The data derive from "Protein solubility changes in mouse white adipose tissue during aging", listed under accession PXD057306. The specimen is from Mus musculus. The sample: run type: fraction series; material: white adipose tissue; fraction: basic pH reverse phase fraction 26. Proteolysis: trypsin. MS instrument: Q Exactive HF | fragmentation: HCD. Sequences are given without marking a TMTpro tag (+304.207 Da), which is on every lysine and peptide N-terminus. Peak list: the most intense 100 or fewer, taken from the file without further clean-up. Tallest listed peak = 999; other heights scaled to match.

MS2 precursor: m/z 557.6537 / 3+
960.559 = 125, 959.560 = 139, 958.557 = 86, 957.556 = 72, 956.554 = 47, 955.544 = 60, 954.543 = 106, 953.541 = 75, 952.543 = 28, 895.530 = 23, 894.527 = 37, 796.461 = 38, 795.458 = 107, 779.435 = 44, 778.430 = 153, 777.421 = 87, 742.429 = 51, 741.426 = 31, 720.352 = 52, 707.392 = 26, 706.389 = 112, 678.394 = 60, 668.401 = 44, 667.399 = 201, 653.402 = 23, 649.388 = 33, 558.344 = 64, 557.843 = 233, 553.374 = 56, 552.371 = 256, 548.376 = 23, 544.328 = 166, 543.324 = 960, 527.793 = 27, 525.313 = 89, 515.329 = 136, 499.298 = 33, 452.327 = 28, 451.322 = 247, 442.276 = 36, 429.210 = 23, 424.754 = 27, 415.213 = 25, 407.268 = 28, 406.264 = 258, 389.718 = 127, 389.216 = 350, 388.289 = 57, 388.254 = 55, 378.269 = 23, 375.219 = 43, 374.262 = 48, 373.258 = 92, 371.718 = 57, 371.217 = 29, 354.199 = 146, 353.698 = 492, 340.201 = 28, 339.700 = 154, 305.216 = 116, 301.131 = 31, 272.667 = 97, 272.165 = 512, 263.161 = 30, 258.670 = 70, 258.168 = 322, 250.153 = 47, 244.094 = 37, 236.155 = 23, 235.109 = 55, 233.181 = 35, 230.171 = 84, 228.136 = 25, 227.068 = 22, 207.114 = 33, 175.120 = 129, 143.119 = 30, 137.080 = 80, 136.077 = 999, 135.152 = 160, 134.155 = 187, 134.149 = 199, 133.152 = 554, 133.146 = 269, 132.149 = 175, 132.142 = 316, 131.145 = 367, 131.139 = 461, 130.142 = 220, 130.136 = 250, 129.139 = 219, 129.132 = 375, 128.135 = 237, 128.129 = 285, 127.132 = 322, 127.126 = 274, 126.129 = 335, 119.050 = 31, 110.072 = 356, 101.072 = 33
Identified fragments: Q immonium = 101.072; H immonium = 110.072; tag reporter = 126.129; tag reporter = 127.126; tag reporter = 127.132; tag reporter = 128.129; tag reporter = 128.135; tag reporter = 129.132; tag reporter = 129.139; tag reporter = 130.136; tag reporter = 130.142; tag reporter = 131.139; tag reporter = 131.145; tag reporter = 132.142; tag reporter = 132.149; tag reporter = 133.146; tag reporter = 133.152; tag reporter = 134.149; tag reporter = 134.155; tag reporter = 135.152; Y immonium = 136.077; Y immonium 13C = 137.080; int YA-28 = 207.114; int VQ = 228.136; int YA = 235.109; int QD = 244.094; b2-18^2 = 263.161; b2^2 = 272.165; b2^2 13C = 272.667; int HY = 301.131; intact tag = 305.216; b3^2 = 353.698; b3^2 13C = 354.199; a1 = 378.269; b4^2 = 389.216; b4^2 13C = 389.718; b1 = 406.264; b1 13C = 407.268; y1 = 451.322; y1 13C = 452.327; a2 = 515.329; b2-18 = 525.313; b2 = 543.324; b2 13C = 544.328; y2 = 552.371; y2 13C = 553.374; y3-18 = 649.388; y3 = 667.399; y3 13C = 668.401; a3 = 678.394; b3 = 706.389; b3 13C = 707.392; b4 = 777.421; y4-17 = 778.430; y4-17 13C = 779.435; y4 = 795.458; y4 13C = 796.461; y5 = 894.527; y5 13C = 895.530
Best match: THYAVQDTK
Confidence: high
Other candidates: nothing close
Formula: C62[13C]14H121N15[15N]4O22
Intensity explained: 81%
Backbone bonds with an ion: 8 of 8
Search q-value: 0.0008
Precursor neutral mass: 1669.939 Da
Stretches of unproven order: none